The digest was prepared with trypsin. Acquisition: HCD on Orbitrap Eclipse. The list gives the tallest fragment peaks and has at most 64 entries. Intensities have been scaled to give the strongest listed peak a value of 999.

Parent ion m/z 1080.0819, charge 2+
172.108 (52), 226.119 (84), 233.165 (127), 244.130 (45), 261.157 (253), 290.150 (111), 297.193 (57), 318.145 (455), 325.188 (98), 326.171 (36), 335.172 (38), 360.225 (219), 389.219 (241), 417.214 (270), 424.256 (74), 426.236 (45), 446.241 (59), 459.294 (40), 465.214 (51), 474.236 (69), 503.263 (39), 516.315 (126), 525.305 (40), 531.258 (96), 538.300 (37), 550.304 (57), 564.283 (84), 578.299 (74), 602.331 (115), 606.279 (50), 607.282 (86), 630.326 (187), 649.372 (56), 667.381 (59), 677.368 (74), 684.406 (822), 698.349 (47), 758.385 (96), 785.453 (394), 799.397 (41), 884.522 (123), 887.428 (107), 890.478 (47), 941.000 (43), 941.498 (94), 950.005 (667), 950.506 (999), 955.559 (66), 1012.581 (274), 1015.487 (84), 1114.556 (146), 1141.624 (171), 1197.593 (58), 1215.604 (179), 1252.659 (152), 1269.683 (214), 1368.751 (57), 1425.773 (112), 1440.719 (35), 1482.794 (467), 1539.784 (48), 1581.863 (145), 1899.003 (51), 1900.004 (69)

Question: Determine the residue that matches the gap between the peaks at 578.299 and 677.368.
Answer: Peak-to-peak difference 99.069; matches valine (V), residue mass 99.068.

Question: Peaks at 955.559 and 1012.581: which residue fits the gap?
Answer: With a residue mass of 57.021, glycine (G) matches the gap of 57.022.

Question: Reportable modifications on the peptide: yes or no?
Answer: No, nothing to report.

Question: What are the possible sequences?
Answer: FLPGYVGGVQEGAVTPAGVVNK (0.99)

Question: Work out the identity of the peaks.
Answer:
360.23 y3
459.29 y4
516.32 y5
684.41 y7
785.45 y8
884.52 y9
955.56 y10
1012.58 y11
1141.62 y12
1269.68 y13
1368.75 y14
1425.77 y15
1482.79 y16
1581.86 y17
950.01 y20 2+
261.16 b2
578.30 b5
677.37 b6
890.48 b9
1899.00 b20
244.13 y2-NH3
667.38 y7-NH3
1252.66 y13-NH3
941.00 y20-H2O 2+
941.50 y20-NH3 2+
233.17 a2
550.30 a5
649.37 a6
226.12 int. PAG
318.15 int. PGY
325.19 int. PAGV
417.21 int. PGYV
424.26 int. PAGVV
474.24 int. PGYVG
531.26 int. PGYVGG
538.30 int. PAGVVN
950.51 y20 2+ isotope
1900.00 b20 isotope